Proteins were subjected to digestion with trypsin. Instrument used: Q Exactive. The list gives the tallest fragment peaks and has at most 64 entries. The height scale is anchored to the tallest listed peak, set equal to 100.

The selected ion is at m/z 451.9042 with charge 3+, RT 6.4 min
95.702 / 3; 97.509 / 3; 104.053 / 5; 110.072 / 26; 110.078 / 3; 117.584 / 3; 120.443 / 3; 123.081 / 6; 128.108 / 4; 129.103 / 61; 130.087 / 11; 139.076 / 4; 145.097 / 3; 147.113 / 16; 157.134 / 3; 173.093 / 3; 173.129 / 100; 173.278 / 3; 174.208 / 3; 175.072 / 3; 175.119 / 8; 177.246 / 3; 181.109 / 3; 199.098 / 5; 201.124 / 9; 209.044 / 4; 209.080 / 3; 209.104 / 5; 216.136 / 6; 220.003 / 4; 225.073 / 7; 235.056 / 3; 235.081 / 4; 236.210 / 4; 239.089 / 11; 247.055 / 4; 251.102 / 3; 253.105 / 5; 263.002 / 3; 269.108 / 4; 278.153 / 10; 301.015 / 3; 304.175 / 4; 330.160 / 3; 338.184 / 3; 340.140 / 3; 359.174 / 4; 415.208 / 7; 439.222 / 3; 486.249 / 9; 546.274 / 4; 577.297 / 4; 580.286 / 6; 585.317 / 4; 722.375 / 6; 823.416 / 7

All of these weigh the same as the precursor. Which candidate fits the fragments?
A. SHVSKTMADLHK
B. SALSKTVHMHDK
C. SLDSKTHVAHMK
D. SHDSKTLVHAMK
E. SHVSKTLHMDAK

It's C: SLDSKTHVAHMK. Matched b and y ions: 1 for A, 1 for B, 9 for C, 4 for D and 1 for E.

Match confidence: 99%
Explained peaks:
ion	m/z
M immonium	104.05
H immonium	110.07
y1-H2O	129.10
y1-NH3	130.09
y1	147.11
a2	173.13
AH-CO internal	181.11
b2	201.12
AH internal	209.10
SK internal	216.14
HM internal	269.11
y2	278.15
THV internal	338.18
y3	415.21
y4	486.25
y10^2	577.30
y5	585.32
y6	722.38
y7	823.42